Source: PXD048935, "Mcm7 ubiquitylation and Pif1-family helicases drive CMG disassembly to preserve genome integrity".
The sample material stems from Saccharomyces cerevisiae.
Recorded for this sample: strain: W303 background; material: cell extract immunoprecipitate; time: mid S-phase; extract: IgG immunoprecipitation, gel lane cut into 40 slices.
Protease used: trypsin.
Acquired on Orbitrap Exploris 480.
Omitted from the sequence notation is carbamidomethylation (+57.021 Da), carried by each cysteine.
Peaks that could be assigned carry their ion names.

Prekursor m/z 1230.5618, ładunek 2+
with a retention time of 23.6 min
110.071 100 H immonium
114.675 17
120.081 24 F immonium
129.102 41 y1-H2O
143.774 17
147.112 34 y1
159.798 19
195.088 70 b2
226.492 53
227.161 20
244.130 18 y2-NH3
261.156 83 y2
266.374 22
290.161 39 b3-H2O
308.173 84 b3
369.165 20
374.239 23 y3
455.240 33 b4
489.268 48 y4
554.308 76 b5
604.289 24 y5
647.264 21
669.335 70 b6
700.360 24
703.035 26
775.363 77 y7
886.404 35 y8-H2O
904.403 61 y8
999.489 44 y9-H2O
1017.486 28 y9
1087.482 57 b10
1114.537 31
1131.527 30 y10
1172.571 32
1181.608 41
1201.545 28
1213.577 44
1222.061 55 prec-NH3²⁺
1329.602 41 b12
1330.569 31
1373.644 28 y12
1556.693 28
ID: HGLFVDSESDLENLEGNDDINK, probability 99%
Modified residues: none
Calculated mass: 2459.1088 Da
Precursor mass error: +0.1 ppm
Share of listed intensity explained: 72%
Cleavages seen: 15 of 21
Protein: DNA polymerase alpha-binding protein (CTF4, Q01454)
Location: 371-392